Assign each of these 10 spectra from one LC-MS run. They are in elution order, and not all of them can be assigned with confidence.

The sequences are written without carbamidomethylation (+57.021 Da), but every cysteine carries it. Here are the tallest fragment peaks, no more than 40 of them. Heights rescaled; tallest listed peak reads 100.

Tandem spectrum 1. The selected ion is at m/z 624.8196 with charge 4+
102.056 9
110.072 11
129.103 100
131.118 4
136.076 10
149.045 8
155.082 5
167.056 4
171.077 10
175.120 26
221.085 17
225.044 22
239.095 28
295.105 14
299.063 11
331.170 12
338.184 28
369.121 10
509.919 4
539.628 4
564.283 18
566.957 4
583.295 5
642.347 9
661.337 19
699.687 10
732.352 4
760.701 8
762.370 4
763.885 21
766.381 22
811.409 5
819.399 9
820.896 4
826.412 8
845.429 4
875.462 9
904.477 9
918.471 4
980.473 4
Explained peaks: y2 (338.184), y1 (175.120), y19^3 (766.381), y5 (661.337), y4 (564.283), y5^2 (331.170), H immonium (110.072), y17^3 (699.687), Y immonium (136.076), E immonium (102.056), y7 (875.462), b14^2 (811.409), b16^2 (918.471)
Best match: AKAEHRDKLGERDDTIPPEYR
Confidence: 0.90
Error: -1.0 ppm | Bond coverage: 7 of 20

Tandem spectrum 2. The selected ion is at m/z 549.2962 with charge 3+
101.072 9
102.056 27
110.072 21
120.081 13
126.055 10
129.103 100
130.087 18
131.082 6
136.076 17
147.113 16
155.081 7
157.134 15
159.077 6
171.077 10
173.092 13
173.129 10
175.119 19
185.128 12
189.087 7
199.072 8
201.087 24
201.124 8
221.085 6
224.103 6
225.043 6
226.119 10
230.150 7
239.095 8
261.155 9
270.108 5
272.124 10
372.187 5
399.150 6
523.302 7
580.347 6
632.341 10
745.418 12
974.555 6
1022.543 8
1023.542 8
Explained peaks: y1-18 (129.103), a1 (102.056), y1-17 (130.087), y1 (147.113), y6 (745.418), y5 (632.341), internal AEA (272.124), y2 (261.155), b2-18 (199.072), a2 (189.087), y9^2 (523.302), b4-18 (399.150), y2^2 (131.082), y8 (974.555), y3-18 (372.187), b3-18 (270.108)
Best match: ESAEALATKLNKENK
Confidence: 0.90
Error: -0.9 ppm | Bond coverage: 6 of 14

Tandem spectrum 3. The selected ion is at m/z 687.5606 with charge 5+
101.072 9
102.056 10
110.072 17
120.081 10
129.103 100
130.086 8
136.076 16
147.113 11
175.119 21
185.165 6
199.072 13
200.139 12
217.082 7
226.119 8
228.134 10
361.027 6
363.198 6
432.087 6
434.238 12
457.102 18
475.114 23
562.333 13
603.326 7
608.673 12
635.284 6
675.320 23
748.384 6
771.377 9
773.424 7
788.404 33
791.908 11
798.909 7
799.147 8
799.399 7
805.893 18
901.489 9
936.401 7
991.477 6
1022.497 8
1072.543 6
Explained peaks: y1 (175.119), y14^2 (805.893), Y immonium (136.076), y5 (562.333), y4 (434.238), b15^3 (608.673), E immonium (102.056), Q immonium (101.072), y9 (991.477), y3 (363.198), y7 (748.384)
Best match: KLKDVLLQVDDERRN[Deamidated]AEQYKDQADKASTR
Confidence: 0.65
Alternative assignments: KLKDVLLQ[Deamidated]VDDERRNAEQYKDQADKASTR, probability 0.10; KLKDVLLQVDDERRNAEQYKDQADKASTR at M+1, probability 0.05; KLKDVLLQVDDERRNAEQ[Deamidated]YKDQADKASTR, probability 0.05

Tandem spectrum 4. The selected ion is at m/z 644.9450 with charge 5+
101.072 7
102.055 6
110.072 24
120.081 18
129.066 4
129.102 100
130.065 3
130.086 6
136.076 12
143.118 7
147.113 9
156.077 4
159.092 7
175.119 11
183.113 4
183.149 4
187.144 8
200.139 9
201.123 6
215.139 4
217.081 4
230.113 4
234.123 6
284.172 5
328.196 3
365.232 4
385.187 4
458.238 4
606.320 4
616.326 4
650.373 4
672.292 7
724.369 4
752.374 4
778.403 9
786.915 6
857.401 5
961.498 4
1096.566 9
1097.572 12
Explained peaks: y1-18 (129.102), H immonium (110.072), b2 (200.139), y1 (147.113), y6 (672.292), Q immonium (101.072), y1-17 (130.086), E immonium (102.055), y8 (857.401), y2 (284.172), b2-17 (183.113), y11^2 (606.320), b3 (328.196)
Best match: AKQTLENERGELANEVKVLLQGKGDSEHK
Confidence: 0.90
Error: +1.2 ppm | Bond coverage: 7 of 28

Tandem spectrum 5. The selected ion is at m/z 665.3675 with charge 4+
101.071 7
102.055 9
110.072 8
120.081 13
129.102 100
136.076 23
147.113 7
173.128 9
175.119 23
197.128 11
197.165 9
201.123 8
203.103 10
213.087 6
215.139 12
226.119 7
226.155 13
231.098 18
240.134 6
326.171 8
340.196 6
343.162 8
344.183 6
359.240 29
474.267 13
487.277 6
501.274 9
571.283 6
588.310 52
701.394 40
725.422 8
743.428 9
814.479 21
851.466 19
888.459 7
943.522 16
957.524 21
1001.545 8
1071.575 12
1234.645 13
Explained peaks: y5 (588.310), y6 (701.394), y3 (359.240), y1 (175.119), Y immonium (136.076), y7 (814.479), b9 (957.524), y14^2 (851.466), internal TE (231.098), y8 (943.522), y10 (1234.645), internal PK (226.155), y4 (474.267), internal LT (215.139), y9 (1071.575), internal LT-18 (197.128), internal TE-28 (203.103), b7 (743.428), internal TV-28 (173.128), E immonium (102.055), internal LTE-18 (326.171), internal IND (343.162), internal TV (201.123), b7-18 (725.422), Q immonium (101.071), y5-17 (571.283), internal DP (213.087), internal PKN (340.196), internal LTE (344.183)
Best match: KLTELGTVDPKNKYQELINDIAR
Confidence: 0.99
Error: +0.8 ppm | Bond coverage: 11 of 22

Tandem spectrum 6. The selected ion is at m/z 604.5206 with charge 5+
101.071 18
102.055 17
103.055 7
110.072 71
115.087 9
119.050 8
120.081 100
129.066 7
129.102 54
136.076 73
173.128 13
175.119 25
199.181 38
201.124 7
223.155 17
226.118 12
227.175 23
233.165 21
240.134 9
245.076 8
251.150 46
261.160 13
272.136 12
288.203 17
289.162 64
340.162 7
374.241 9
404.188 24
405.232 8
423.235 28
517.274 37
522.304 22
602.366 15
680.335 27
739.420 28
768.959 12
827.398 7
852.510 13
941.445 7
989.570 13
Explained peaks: F immonium (120.081), Y immonium (136.076), y2 (289.162), a2 (199.181), y4 (517.274), y5 (680.335), y1 (175.119), y3 (404.188), b2 (227.175), internal LF-28 (233.165), Q immonium (101.071), E immonium (102.055), internal LF (261.160), internal PQ (226.118), y2-17 (272.136), b3 (374.241), y7 (941.445), y6 (827.398), internal NPQ (340.162)
Best match: ILFLEKEEKYAVFKNPQNFYLDNR
Confidence: 0.90
Error: +0.5 ppm | Bond coverage: 9 of 23

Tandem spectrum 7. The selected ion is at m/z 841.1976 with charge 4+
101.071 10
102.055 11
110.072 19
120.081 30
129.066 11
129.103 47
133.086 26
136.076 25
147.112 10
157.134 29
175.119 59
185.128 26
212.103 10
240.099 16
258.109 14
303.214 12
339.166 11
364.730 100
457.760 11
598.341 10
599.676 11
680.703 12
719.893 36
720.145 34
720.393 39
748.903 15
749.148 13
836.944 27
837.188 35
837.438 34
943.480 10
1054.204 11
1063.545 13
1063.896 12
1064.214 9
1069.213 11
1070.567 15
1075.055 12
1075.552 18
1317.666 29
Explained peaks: y6^2 (364.730), y1 (175.119), prec-17^4 M+1 (837.188), prec-17^4 M+2 (837.438), F immonium (120.081), a2 (157.134), b23^2 (1317.666), prec-17^4 (836.944), b2 (185.128), Y immonium (136.076), y13-17^2 (748.903), internal AAD (258.109), y18^3 (680.703), E immonium (102.055), y16^3 (599.676), y8^2 (457.760), Q immonium (101.071), y5-17 (598.341)
Best match: LAADDFRLKYENEVALRQSVEADINGLRR
Confidence: 0.60

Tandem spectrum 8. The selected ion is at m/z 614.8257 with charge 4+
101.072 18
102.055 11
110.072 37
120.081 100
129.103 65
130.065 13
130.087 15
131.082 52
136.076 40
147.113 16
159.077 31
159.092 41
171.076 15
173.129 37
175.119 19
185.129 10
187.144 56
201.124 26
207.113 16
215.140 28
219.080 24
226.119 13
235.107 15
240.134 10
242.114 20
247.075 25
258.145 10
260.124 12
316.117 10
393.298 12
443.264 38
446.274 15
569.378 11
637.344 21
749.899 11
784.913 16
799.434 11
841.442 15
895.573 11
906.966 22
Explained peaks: y1-18 (129.103), a2 (131.082), H immonium (110.072), b2 (159.077), y15^2 (906.966), b3-18 (242.114), Q immonium (101.072), y1 (147.113), b16-17^2 (841.442), y1-17 (130.087), b3 (260.124), E immonium (102.055), y2-17 (258.145)
Best match: SATLASIDAELQKLKEMTNHQK
Confidence: 0.60

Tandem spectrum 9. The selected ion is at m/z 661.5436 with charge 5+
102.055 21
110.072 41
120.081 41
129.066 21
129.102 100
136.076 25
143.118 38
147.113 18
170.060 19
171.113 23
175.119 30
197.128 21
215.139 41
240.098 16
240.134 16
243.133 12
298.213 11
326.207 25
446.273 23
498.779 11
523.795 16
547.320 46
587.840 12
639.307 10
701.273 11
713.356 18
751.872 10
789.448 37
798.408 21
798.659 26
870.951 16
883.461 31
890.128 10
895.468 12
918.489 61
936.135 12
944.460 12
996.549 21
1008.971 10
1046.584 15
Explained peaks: y8 (918.489), y5 (547.320), internal IT (215.139), H immonium (110.072), a2 (143.118), y7 (789.448), y1 (175.119), Y immonium (136.076), y4 (446.273), b2 (171.113), E immonium (102.055), internal IT-18 (197.128), y9^2 (523.795), b15^2 (870.951), y9 (1046.584), internal EL (243.133), y10^2 (587.840), y22^3 (890.128)
Best match: IGITNHDEYSLVRELMEEKKEEITGTLR
Confidence: 0.90
Error: -0.0 ppm | Bond coverage: 10 of 27

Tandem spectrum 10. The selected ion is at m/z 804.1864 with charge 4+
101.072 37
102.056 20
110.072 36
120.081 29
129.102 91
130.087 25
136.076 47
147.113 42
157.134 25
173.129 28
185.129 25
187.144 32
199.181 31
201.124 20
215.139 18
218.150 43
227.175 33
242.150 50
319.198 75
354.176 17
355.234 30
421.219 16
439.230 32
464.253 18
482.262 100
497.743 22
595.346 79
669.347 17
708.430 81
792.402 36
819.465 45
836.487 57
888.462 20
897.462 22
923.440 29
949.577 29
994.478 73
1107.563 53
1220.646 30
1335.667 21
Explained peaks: y4 (482.262), y1-18 (129.102), y6 (708.430), y5 (595.346), y3 (319.198), b9 (994.478), y7 (836.487), b10 (1107.563), internal LQ (242.150), Y immonium (136.076), y7-17 (819.465), y2 (218.150), y1 (147.113), Q immonium (101.072), H immonium (110.072), b7 (792.402), internal LL (227.175), a2 (187.144), b4 (439.230), internal LL-28 (199.181), internal LQL (355.234), b11 (1220.646), b8 (923.440), y8 (949.577), y1-17 (130.087), internal AL-28 (157.134), internal AL (185.129), b16^2 (897.462), b9^2 (497.743), b12 (1335.667), y2-17 (201.124), b16-18^2 (888.462), E immonium (102.056), b2 (215.139), y4-18 (464.253), internal PQQ (354.176), b4-18 (421.219)
Best match: TLSHPQQMALLDQTKTLAESALQLLYTAK
Confidence: 0.99
Error: +1.6 ppm | Bond coverage: 17 of 28

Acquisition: The biological material was derived from Homo sapiens. Digestion protease: trypsin. Tandem mass spectra were obtained by HCD.